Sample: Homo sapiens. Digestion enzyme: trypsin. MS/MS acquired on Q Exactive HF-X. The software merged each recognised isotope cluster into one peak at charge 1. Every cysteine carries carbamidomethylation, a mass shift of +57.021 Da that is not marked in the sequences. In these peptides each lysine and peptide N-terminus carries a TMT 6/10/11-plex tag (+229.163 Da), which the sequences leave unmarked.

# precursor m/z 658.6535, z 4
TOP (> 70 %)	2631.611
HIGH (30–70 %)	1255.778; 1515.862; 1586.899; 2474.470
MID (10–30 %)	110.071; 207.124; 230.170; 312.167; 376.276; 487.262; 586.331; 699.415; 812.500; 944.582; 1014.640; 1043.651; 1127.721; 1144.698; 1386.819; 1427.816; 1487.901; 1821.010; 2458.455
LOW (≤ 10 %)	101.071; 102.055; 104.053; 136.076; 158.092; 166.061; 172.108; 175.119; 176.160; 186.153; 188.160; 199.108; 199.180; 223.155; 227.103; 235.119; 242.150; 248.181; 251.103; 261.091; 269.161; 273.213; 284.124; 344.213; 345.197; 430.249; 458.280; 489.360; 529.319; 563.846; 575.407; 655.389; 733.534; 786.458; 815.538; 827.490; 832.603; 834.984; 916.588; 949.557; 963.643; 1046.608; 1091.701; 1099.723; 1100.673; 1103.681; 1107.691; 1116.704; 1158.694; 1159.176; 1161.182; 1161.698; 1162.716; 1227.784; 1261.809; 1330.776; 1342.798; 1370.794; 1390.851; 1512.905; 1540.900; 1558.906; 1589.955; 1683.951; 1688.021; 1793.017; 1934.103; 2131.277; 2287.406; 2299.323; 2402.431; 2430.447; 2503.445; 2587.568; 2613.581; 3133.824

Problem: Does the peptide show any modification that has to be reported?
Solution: No modifications to list.

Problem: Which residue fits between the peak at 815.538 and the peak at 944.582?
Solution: Subtraction gives 129.044, which matches the residue mass of glutamate (E) (129.043).

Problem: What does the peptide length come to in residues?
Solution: Peptide length = 15 residues.

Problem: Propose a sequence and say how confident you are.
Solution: DLKEVTPEGLQMVKK, 99%

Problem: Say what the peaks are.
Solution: {"y1": 376.276, "y2": 733.534, "y3": 832.603, "y4": 963.643, "y5": 1091.701, "y7": 1261.809, "y8": 1390.851, "y9": 1487.901, "y11": 1688.021, "y14": 2287.406, "b1": 345.197, "b2": 458.280, "b3": 815.538, "b4": 944.582, "b5": 1043.651, "b6": 1144.698, "b8": 1370.794, "b9": 1427.816, "b10": 1540.900, "b11++": 834.984, "y10-NH3++": 786.458, "b6-H2O++": 563.846, "a4": 916.588, "a6": 1116.704, "a8": 1342.798, "a10": 1512.905, "precursor": 2631.611, "int. PEG": 284.124, "Imm-Q": 101.071, "Imm-E": 102.055, "Imm-M": 104.053, "whole tag": 230.170}

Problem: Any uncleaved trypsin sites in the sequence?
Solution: Count: 2. Location: after K3 and K14.

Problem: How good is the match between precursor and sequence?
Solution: The deviation from the calculated m/z of 658.6536 is -0.1 ppm.

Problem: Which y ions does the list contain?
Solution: y1, y2, y3, y4, y5, y7, y8, y9, y11 and y14.